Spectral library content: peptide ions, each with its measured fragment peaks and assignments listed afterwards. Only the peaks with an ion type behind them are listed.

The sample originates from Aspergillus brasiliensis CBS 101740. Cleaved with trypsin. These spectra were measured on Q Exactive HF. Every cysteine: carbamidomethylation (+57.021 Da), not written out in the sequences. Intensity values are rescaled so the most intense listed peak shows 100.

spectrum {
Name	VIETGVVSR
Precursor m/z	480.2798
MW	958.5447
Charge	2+
{72.0813, 32} <immonium V>
{86.0969, 64} <immonium L/I>
{112.0871, 3} <immonium R-17>
{175.1191, 13} <y(1)>
{185.1645, 100} <a(2)>
{213.1592, 32} <b(2)>
{215.1388, 6} <int. IE-28>
{243.1345, 4} <int. IE>
{258.1449, 3} <int. TGV>
{262.1504, 7} <y(2)>
{361.2182, 10} <y(3)>
{517.3055, 20} <y(5)>
{618.3543, 37} <y(6)>
{729.3848, 16} <y(7)-18>
{747.3996, 72} <y(7)>
{860.4732, 4} <y(8)>
}
Certainty: almost certain, 99%

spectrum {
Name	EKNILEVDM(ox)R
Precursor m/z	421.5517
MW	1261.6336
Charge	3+
{102.0550, 61} <a(1)>
{175.1188, 99} <y(1)>
{240.1342, 36} <b(2)-18>
{258.1550, 97} <y(2)-64>
{322.1546, 78} <y(2)>
{373.1815, 39} <y(3)-64>
{437.1786, 62} <y(3)>
{467.2590, 63} <b(4)-18>
{485.2740, 34} <b(4)>
{536.2492, 73} <y(4)>
{601.2906, 100} <y(5)-64>
}
Certainty: almost certain, 99%